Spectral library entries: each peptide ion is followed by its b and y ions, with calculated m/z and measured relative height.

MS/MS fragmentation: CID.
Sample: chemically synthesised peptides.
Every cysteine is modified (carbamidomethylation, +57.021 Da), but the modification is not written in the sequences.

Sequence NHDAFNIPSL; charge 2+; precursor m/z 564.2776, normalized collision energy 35
219.134	3 y2+
316.187	70 y3+
406.688	1 b7++
429.271	4 y4+
455.214	5 b8++
498.730	5 b9++
543.314	1 y5+
585.242	2 b5+
699.284	4 b6+
812.369	100 b7+

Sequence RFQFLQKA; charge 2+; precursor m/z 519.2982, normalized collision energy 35
218.150	16 y2+
290.156	1 b4++
304.177	2 b2+
346.208	5 y3+
410.727	2 b6++
432.235	14 b3+
441.248	4 y7++
459.293	4 y4+
474.774	22 b7++
579.304	21 b4+
606.361	3 y5+
692.388	53 b5+
734.420	3 y6+
820.446	100 b6+
948.541	1 b7+

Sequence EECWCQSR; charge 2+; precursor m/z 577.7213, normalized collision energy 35
175.119	4 y1+
259.092	3 b2+
262.151	30 y2+
368.663	2 y5++
390.210	43 y3+
419.123	4 b3+
448.679	65 y6++
550.240	100 y4+
605.202	4 b4+
736.320	51 y5+
765.233	2 b5+
893.292	2 b6+
896.350	14 y6+
980.324	1 b7+

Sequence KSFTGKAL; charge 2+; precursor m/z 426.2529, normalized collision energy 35
132.102	7 y1+
203.139	25 y2+
216.134	6 b2+
318.689	1 y6++
325.187	3 b6++
331.234	3 y3+
360.706	49 b7++
362.205	3 y7++
363.203	3 b3+
388.255	12 y4+
464.250	4 b4+
489.303	13 y5+
521.272	10 b5+
636.372	28 y6+
649.367	42 b6+
720.404	7 b7+
723.404	100 y7+

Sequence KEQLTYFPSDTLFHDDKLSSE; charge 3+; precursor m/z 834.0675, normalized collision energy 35
258.145	10 b2+
382.203	6 b6++
386.203	3 b3+
435.209	3 y4+
465.712	23 y8++
499.287	6 b4+
539.246	10 y9++
547.779	6 b9++
563.304	19 y5+
595.788	16 y10++
600.335	13 b5+
605.293	3 b10++
646.312	29 y11++
655.817	29 b11++
678.330	29 y6+
703.825	13 y12++
712.359	32 b12++
747.341	94 y13++
763.398	23 b6+
793.357	45 y7+
795.868	39 y14++
854.422	16 b14++
869.402	35 y15++
910.467	45 b7+
911.936	23 b15++
930.416	39 y8+
950.934	26 y16++
969.449	32 b16++
1001.457	55 y17++
1007.520	6 b8+
1033.497	10 b17++
1058.000	13 y18++
1077.485	23 y9+
1090.039	10 b18++
1094.552	23 b9+
1122.029	26 y19++
1133.555	35 b19++
1177.071	100 b20++
1186.550	45 y20++
1190.569	6 y10+
1209.579	13 b10+
1291.616	6 y11+
1310.626	10 b11+
1406.643	3 y12+
1423.710	13 b12+
1570.779	13 b13+
1590.728	6 y14+